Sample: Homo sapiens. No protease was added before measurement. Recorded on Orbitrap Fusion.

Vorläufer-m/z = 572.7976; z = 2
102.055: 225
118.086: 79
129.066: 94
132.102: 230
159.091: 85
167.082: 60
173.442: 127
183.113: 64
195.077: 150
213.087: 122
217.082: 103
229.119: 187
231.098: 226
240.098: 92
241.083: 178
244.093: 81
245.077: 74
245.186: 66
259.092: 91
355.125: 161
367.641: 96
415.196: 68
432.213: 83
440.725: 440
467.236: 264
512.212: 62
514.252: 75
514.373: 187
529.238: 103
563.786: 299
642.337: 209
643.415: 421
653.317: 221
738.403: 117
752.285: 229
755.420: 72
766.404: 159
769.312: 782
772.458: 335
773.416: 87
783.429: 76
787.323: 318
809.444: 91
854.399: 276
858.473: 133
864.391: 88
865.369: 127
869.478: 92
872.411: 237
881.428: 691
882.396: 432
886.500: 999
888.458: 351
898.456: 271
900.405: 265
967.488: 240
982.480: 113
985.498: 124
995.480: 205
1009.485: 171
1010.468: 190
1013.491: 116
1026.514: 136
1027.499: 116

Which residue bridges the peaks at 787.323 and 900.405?
A gap of 113.082 fits leucine or isoleucine (L/I), residue mass 113.084.

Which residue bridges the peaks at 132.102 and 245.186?
Here the gap is 113.084, a match for leucine or isoleucine (L/I) with its residue mass of 113.084.

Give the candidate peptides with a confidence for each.
EENEERLLI
P(correct): 0.99

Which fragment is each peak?
mz,ion
102.055,a1
132.102,y1
231.098,a2
241.083,b2-18
244.093,internal-EN
245.186,y2
259.092,b2
355.125,b3-18
415.196,internal-EER
514.373,y4
529.238,internal-NEER
563.786,parent-18^2
643.415,y5
769.312,b6-18
772.458,y6
787.323,b6
869.478,y7-17
872.411,a7
882.396,b7-18
886.500,y7
900.405,b7
985.498,a8
995.480,b8-18
1013.491,b8

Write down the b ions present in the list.
b2, b6, b7 and b8.